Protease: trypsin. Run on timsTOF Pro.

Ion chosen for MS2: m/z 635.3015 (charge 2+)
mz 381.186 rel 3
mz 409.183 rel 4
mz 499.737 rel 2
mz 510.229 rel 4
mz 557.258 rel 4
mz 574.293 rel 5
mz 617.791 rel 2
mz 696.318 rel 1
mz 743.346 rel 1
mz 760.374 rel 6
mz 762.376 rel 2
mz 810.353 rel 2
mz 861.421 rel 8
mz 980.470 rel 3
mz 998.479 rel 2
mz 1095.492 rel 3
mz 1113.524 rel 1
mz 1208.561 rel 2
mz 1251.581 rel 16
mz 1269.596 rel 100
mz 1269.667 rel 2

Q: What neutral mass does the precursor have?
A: By the relation M = (m/z − 1.00728) × 2, M is 1268.588 Da.

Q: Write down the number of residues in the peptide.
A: Length: 11 residues.

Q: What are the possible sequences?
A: GVDHTWNGVER
P(correct): 0.99

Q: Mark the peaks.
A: 381.186 -> a4 | 409.183 -> b4 | 499.737 -> y8^2 | 510.229 -> b5 | 557.258 -> y9^2 | 574.293 -> y5 | 696.318 -> b6 | 743.346 -> y6-17 | 760.374 -> y6 | 810.353 -> b7 | 861.421 -> y7 | 980.470 -> y8-18 | 998.479 -> y8 | 1095.492 -> b10 | 1269.596 -> prec